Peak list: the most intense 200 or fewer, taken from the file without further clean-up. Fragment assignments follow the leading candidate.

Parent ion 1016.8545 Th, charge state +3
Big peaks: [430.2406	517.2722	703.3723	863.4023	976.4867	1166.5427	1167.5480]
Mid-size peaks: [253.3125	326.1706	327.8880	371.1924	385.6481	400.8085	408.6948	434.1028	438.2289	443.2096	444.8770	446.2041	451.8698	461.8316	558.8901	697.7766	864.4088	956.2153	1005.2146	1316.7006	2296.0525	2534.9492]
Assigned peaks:
ion	m/z
y5	517.2722
y9	976.4867
y4	430.2406
b10 13C	1167.5480
y8	863.4023
y7	703.3723
b10	1166.5427
y8 13C	864.4088
internal PVE	326.1706
y12	1316.7006
internal ELQ	371.1924
Match: SFSDIREPSFPVELQNLLLC(+57.02)SVSPTGR (fairly high)
Modifications: carbamidomethylation on C20
Precursor mass error: +1.0 ppm
Intensity explained: 55%
Backbone bonds with an ion: 7 of 26
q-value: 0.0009
Precursor neutral mass: 3047.542 Da
Residues the ladder does not order: S1-F10, P11-Q15, N16-L18, S21-V22, P24-R27

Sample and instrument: Digestion protease: trypsin. Instrument | Q Exactive.